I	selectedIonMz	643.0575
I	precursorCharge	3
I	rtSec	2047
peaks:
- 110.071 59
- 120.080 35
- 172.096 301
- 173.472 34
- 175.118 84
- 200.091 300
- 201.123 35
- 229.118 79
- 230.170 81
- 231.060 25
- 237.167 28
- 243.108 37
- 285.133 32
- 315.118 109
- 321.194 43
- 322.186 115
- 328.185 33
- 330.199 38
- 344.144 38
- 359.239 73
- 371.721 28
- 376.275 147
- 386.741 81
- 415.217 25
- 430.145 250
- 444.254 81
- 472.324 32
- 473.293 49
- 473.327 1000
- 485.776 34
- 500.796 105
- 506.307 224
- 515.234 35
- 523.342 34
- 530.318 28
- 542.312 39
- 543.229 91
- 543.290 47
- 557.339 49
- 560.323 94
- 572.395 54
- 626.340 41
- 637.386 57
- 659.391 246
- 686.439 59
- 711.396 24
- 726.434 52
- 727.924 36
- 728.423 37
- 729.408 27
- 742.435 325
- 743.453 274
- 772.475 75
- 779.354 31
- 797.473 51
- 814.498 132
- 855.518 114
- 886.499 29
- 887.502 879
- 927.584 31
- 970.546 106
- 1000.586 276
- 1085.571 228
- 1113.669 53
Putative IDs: {"(+229.16)-SGVSVLDILAGNVPK(+229.16)": "near certain, 99%"}
Modifications: a TMT 6/10/11-plex tag on the N-terminus and a TMT 6/10/11-plex tag on K15; Molecular formula: C81[13C]8H153N19[15N]2O25; Calculated mass: 1926.1556 Da; Mass error: -2.5 ppm; Intensity explained: 53%; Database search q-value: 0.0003; From protein: Putative LAS seventeen-binding protein (CTHT_0039000, G0S3V3); Protein positions: 288-302; Organism: Chaetomium thermophilum; Precursor neutral mass: 1926.151 Da; Stretches of unproven order: S1-V3
Interpreted peaks: 473.327 -> y2; 887.502 -> b7; 1000.586 -> b8; 743.453 -> y5; 659.391 -> b5; 376.275 -> y1; 814.498 -> y6; 560.323 -> b4; 230.170 -> intact tag; 229.118 -> internal-LD; 772.475 -> b6; 686.439 -> y4; 637.386 -> precursor-NH3^3+; 572.395 -> y3; 1113.669 -> b9; 726.434 -> y5-NH3; 797.473 -> y6-NH3; 473.293 -> b3; 542.312 -> b4-H2O; 243.108 -> internal-AGN; 201.123 -> internal-LD-CO; 328.185 -> internal-VLD; 927.584 -> y7; 237.167 -> y2^2+; 415.217 -> internal-SVLD

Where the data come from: Source organism: Thermochaetoides thermophila. Recorded for this sample: strain: CGMCC 3.17990; material: mycelium; medium: CCM medium; time: 3 days growth; temperature: 30, 50 and 55 °C mixed in one TMT set; fraction: 6. The digest was prepared with trypsin. Data were collected with HCD fragmentation on Q Exactive Plus.